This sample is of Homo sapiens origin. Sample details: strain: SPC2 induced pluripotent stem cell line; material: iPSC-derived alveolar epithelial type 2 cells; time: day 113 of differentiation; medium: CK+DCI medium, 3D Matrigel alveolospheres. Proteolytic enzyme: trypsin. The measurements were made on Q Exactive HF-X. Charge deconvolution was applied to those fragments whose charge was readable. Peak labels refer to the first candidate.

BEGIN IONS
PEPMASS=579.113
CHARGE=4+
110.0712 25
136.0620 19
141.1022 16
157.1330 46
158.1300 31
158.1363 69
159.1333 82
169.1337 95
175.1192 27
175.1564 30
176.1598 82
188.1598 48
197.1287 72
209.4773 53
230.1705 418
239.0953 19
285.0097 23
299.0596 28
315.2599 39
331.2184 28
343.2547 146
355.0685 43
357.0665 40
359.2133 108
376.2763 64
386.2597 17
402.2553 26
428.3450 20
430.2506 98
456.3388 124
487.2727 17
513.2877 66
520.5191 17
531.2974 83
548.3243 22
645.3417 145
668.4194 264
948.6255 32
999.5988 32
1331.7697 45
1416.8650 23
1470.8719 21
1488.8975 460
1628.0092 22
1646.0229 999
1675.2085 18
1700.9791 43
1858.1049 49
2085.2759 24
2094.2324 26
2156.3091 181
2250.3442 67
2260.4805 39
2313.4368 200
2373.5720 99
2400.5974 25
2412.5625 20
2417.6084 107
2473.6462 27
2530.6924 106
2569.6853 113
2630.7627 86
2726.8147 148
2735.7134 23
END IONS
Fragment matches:
230.1705: cleaved tag
315.2599: a1
343.2547: b1
376.2763: y1
428.3450: a2
456.3388: b2
668.4194: b4
948.6255: y4
1628.0092: y8-H2O
1646.0229: y8
1858.1049: y10
2313.4368: precursor
Sequence: [+229.1629]-LIPDPK[+229.1629]NESK[+229.1629]QK[+229.1629]
Assignment confidence: 0.90
Mods: a TMT 6/10/11-plex tag on the N-terminus, a TMT 6/10/11-plex tag on K6, a TMT 6/10/11-plex tag on K10 and a TMT 6/10/11-plex tag on K12; Elemental formula: C93[13C]16H185N21[15N]4O28; Calculated mass: 2312.4239 Da; Explained intensity: 43%; Bonds covered: 5 of 11; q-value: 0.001; Protein's organism: Homo sapiens